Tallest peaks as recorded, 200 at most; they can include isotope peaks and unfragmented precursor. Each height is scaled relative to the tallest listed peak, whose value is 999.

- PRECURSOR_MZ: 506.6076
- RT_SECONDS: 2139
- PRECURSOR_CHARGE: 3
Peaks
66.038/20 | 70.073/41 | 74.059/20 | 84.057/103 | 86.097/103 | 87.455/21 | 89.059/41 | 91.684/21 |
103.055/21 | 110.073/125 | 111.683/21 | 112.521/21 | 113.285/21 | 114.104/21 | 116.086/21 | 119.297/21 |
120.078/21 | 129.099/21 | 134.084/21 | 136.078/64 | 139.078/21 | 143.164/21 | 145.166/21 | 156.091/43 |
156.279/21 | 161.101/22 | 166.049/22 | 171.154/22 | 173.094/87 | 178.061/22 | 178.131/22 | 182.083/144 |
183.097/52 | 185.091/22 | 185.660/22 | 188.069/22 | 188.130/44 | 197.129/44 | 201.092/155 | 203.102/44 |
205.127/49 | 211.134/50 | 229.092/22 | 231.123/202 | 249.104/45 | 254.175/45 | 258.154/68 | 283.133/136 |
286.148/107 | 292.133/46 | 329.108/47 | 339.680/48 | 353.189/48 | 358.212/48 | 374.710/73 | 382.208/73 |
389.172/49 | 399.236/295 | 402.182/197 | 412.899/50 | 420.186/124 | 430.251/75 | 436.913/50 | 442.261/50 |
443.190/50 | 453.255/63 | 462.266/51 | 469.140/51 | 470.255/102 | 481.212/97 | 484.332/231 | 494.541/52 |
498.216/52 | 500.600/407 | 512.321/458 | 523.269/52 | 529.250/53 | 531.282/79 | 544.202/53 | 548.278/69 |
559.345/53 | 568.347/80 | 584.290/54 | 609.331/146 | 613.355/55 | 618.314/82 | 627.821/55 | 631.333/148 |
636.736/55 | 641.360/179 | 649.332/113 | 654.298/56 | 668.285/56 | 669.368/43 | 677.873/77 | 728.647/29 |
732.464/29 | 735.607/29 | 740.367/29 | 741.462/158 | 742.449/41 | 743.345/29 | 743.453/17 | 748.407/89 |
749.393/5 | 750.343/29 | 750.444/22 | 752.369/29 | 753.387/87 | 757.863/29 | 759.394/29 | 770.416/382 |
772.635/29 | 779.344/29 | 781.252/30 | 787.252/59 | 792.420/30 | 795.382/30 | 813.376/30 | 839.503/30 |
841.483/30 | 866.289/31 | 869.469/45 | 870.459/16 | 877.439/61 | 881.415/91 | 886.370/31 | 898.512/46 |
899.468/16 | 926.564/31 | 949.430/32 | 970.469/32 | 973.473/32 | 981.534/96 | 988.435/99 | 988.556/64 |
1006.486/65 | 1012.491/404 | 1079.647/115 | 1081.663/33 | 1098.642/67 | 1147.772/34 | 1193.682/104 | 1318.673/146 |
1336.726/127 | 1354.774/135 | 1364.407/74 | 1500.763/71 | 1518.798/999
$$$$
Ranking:
- REILEEVTKHTY (99%)
Modifications: none | Chemical formula: C67H108N18O22 | Monoisotopic mass: 1516.7886 Da | Error: +8.2 ppm | Matched intensity: 35% | Cleavages seen: 10 of 11 | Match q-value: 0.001 | Protein match: EF-hand calcium-binding domain-containing protein 13 (EFCAB13, Q8IY85) | Residues: 255-266 | Order not shown by the fragments: R1-E2
Fragment ions:
mz,ion
74.059,Imm-T
86.097,Imm-L/I
110.073,Imm-H
136.078,Imm-Y
182.083,y1
258.154,a2
283.133,y2
286.148,b2
374.710,y6 2+
382.208,b3-NH3
399.236,b3
402.182,y3-H2O
420.186,y3
500.600,precursor-H2O 3+
512.321,b4
548.278,y4
609.331,b10-H2O 2+
631.333,y5-H2O
641.360,b5
649.332,y5
748.407,y6
753.387,b6-NH3
770.416,b6
841.483,a7
869.469,b7
877.439,y7
1006.486,y8
1336.726,b11

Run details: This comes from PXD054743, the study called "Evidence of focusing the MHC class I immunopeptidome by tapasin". Material from Homo sapiens was analysed. Sample details: strain: LCL 721.220; material: B-lymphoblast cell line; genotype: HLA-B*44:02 with tapasin; extract: MHC class I immunoaffinity purified peptides, acid eluted; fraction: 6. The peptides under study were measured in the absence of a protease digestion step. Acquired on TripleTOF 5600.